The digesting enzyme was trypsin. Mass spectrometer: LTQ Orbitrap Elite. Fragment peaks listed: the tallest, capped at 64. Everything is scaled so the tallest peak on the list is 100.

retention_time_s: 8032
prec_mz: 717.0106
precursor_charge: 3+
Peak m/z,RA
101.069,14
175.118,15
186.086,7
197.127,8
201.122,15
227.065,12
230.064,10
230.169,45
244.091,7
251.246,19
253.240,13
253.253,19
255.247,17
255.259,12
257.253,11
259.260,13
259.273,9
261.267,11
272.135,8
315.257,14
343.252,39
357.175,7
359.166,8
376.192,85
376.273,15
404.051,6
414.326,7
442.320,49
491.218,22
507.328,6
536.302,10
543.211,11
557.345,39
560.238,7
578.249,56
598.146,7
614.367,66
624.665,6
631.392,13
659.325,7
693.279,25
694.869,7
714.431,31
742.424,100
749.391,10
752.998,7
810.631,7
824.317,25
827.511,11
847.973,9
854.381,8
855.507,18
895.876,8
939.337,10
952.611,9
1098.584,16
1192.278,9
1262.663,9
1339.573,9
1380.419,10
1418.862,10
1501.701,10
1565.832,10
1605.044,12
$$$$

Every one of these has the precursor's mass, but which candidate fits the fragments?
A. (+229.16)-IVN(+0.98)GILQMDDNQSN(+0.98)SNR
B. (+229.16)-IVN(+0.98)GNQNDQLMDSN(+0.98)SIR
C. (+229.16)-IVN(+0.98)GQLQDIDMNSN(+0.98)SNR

Option: C; peptide: (+229.16)-IVN(+0.98)GQLQDIDMNSN(+0.98)SNR.

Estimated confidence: 0.99
Fragment ions:
- 101.069: imm. Q
- 175.118: y1
- 186.086: internal GQ
- 230.169: tag ion
- 244.091: internal QD
- 272.135: y2-NH3
- 315.257: a1
- 343.252: b1
- 357.175: internal LQD
- 359.166: y3-NH3
- 376.192: y3
- 414.326: a2
- 442.320: b2
- 491.218: y4
- 557.345: b3
- 560.238: y5-H2O
- 578.249: y5
- 614.367: b4
- 714.431: a5
- 742.424: b5
- 827.511: a6
- 855.507: b6
- 1098.584: b8